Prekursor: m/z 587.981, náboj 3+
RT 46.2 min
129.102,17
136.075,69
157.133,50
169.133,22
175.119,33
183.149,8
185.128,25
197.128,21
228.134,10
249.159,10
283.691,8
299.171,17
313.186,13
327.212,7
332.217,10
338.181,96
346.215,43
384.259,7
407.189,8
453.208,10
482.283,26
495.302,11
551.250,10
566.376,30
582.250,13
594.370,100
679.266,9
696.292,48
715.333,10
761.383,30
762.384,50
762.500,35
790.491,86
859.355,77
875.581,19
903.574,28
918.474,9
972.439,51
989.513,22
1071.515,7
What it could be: {"LGRPAVPVIYNEDYR": 0.99}
Modified residues: none
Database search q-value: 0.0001
Precursor neutral mass: 1760.921 Da
Residues the ladder does not order: L1-R3, P4-A5
Marked peaks: 136.075 imm Y, 169.133 int VP-CO, 175.119 y1+, 197.128 int VP, 327.212 b3+, 338.181 y2+, 346.215 b7++, 453.208 y3+, 495.302 b5+, 566.376 a6+, 582.250 y4+, 594.370 b6+, 679.266 y5-NH3+, 696.292 y5+, 762.500 a8+, 790.491 b8+, 859.355 y6+, 875.581 a9+, 903.574 b9+, 972.439 y7+, 1071.515 y8+

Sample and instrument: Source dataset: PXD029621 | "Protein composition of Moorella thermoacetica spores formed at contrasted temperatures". This one is from Moorella thermoacetica ATCC 39073. Enzyme: trypsin. Spectra were acquired by HCD fragmentation; the instrument was Exactive Plus.